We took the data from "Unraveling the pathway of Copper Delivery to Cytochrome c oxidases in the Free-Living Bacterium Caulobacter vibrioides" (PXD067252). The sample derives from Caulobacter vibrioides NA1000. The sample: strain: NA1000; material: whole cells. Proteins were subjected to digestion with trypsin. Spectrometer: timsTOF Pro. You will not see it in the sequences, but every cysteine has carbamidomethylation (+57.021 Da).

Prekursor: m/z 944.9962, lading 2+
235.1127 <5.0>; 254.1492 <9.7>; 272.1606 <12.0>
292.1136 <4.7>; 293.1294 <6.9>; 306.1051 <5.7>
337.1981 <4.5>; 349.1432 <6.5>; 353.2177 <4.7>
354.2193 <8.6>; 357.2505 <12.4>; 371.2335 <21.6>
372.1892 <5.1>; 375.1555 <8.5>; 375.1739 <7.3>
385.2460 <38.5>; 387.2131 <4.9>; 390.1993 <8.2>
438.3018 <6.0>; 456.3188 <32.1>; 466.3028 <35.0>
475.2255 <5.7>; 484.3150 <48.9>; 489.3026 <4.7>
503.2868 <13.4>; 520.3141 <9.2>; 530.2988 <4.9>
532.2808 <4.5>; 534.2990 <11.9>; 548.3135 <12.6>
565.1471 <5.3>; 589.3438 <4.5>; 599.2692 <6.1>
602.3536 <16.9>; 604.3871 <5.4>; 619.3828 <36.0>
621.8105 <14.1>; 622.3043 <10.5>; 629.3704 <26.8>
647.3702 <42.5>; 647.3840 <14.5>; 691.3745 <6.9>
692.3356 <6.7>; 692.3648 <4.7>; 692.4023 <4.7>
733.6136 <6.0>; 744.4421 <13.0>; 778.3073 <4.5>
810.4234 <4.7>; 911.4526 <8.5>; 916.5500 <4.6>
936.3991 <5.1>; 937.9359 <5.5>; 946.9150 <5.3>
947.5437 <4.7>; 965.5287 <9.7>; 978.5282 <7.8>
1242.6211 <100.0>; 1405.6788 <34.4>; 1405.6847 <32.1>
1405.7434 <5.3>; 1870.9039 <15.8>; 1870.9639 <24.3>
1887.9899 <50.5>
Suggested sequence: GTLLVYPYAGYGSLTASR
Estimated confidence: highly likely
Elemental formula: C87H133N21O26
Monoisotopic mass: 1887.9731 Da
Share of listed intensity explained: 52%
Backbone bonds with an ion: 6 of 17
Neutral mass: 1887.978 Da
Fragment annotation:
235.1127 <5.0> <?>; 254.1492 <9.7> <b3-H2O>; 272.1606 <12.0> <b3>
292.1136 <4.7> <?>; 293.1294 <6.9> <?>; 306.1051 <5.7> <?>
337.1981 <4.5> <?>; 349.1432 <6.5> <?>; 353.2177 <4.7> <?>
354.2193 <8.6> <?>; 357.2505 <12.4> <a4>; 371.2335 <21.6> <?>
372.1892 <5.1> <?>; 375.1555 <8.5> <?>; 375.1739 <7.3> <?>
385.2460 <38.5> <b4>; 387.2131 <4.9> <?>; 390.1993 <8.2> <?>
438.3018 <6.0> <?>; 456.3188 <32.1> <a5>; 466.3028 <35.0> <b5-H2O>
475.2255 <5.7> <?>; 484.3150 <48.9> <b5>; 489.3026 <4.7> <?>
503.2868 <13.4> <?>; 520.3141 <9.2> <?>; 530.2988 <4.9> <y5-NH3>
532.2808 <4.5> <?>; 534.2990 <11.9> <?>; 548.3135 <12.6> <?>
565.1471 <5.3> <?>; 589.3438 <4.5> <?>; 599.2692 <6.1> <?>
602.3536 <16.9> <?>; 604.3871 <5.4> <?>; 619.3828 <36.0> <a6>
621.8105 <14.1> <y12^2>; 622.3043 <10.5> <?>; 629.3704 <26.8> <b6-H2O>
647.3702 <42.5> <b6>; 647.3840 <14.5> <?>; 691.3745 <6.9> <y7>
692.3356 <6.7> <?>; 692.3648 <4.7> <?>; 692.4023 <4.7> <?>
733.6136 <6.0> <?>; 744.4421 <13.0> <?>; 778.3073 <4.5> <?>
810.4234 <4.7> <?>; 911.4526 <8.5> <y9>; 916.5500 <4.6> <?>
936.3991 <5.1> <?>; 937.9359 <5.5> <?>; 946.9150 <5.3> <?>
947.5437 <4.7> <?>; 965.5287 <9.7> <?>; 978.5282 <7.8> <b9>
1242.6211 <100.0> <y12>; 1405.6788 <34.4> <y13>; 1405.6847 <32.1> <?>
1405.7434 <5.3> <?>; 1870.9039 <15.8> <?>; 1870.9639 <24.3> <?>
1887.9899 <50.5> <?>